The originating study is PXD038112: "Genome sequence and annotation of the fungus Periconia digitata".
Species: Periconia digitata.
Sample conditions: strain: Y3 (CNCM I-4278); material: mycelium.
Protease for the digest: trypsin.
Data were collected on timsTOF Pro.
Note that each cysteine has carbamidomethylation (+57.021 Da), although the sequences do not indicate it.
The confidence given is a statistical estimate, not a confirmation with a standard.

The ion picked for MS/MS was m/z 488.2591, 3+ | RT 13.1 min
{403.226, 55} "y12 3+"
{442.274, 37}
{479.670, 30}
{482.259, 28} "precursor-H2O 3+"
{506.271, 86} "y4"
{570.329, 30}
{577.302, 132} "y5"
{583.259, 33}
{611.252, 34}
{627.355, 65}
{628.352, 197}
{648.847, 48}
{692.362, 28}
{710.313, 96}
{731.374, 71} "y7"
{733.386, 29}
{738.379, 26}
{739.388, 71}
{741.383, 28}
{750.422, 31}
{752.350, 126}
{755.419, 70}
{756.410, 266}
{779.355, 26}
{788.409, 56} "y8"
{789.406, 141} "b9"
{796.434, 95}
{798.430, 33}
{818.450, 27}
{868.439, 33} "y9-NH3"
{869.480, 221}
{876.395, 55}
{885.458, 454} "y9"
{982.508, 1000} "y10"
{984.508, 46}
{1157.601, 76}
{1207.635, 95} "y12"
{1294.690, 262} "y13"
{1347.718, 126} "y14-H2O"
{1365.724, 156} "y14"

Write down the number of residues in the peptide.
It contains 15 residues.

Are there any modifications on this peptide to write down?
Negative.

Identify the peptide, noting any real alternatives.
PASPKPPGGPATVMR
How sure: 0.99